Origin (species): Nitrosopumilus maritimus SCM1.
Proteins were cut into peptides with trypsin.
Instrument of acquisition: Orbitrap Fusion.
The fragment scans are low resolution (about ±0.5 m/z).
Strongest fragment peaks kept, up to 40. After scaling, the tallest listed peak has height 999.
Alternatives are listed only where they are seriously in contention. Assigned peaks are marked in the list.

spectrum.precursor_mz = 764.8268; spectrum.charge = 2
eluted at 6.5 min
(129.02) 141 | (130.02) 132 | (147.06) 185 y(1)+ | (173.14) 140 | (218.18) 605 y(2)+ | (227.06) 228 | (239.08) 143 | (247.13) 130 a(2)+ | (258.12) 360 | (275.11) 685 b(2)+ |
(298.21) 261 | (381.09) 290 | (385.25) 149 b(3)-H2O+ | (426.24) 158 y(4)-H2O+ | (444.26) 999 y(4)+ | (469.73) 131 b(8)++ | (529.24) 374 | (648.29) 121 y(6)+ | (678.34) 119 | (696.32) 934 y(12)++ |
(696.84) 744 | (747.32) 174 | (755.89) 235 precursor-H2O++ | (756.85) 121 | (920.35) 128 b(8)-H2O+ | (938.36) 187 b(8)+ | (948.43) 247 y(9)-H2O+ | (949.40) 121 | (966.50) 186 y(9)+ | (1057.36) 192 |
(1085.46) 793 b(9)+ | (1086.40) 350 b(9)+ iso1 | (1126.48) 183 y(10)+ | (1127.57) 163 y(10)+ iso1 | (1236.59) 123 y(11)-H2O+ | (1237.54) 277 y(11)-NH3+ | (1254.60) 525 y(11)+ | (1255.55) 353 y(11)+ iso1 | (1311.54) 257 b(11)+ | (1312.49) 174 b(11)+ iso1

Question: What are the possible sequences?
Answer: HHQC[+57.0215]ASC[+57.0215]GFPEAK
Probability correct: 99%

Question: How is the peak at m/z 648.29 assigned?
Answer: The signal at m/z 648.29 is annotated y(6)+: the last 6 residues (GFPEAK), charge 1+.

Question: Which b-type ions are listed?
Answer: b2, b8, b9 and b11.

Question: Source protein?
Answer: Large ribosomal subunit protein eL37 (rpl37e, A9A2Y8), residues 32 to 44.